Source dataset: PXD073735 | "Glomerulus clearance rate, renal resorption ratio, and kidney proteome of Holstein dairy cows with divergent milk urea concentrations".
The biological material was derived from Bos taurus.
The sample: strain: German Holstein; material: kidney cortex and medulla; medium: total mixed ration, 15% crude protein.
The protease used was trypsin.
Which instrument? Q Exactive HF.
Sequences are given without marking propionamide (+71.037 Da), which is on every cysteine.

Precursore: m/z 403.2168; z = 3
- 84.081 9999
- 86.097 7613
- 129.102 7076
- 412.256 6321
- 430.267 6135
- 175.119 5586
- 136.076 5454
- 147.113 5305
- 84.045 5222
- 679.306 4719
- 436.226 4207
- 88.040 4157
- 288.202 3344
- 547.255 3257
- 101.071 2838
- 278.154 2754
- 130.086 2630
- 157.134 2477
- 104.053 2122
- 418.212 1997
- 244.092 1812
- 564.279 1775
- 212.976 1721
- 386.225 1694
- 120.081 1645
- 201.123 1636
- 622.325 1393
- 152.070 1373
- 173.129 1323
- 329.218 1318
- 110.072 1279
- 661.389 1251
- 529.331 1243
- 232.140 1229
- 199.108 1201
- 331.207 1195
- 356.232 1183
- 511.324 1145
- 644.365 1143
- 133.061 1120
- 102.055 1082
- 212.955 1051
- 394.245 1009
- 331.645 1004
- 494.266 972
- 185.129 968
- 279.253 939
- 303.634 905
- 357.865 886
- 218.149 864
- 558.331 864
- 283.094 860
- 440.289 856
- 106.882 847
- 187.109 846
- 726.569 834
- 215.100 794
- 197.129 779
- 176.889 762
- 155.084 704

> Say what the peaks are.
84.045 (Imm-Q-NH3), 84.081 (Imm-K-NH3), 86.097 (Imm-L/I), 88.040 (Imm-D), 101.071 (Imm-Q), 104.053 (Imm-M), 129.102 (y1-H2O), 130.086 (y1-NH3), 147.113 (y1), 173.129 (int SL-CO), 187.109 (int VD-CO), 199.108 (b2-NH3), 201.123 (int SL), 215.100 (int VD), 244.092 (int DQ), 278.154 (y2), 329.218 (b3), 331.645 (y6-NH3++), 412.256 (b4-H2O), 418.212 (y4-H2O), 430.267 (b4), 436.226 (y4), 511.324 (b5-H2O), 529.331 (b5), 547.255 (y5-NH3), 564.279 (y5), 644.365 (b6), 679.306 (y6)

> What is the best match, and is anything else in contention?
KSLTVDQGTMK - near certain

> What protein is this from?
Hydroxyacylglutathione hydrolase, mitochondrial (HAGH, Q3B7M2), residues 40 to 50.

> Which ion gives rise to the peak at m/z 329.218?
That's b3 at m/z 329.218, in other words the first 3 residues (KSL), charge 1+.

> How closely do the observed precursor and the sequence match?
A theoretical m/z of 403.2166 puts the error at +0.6 ppm.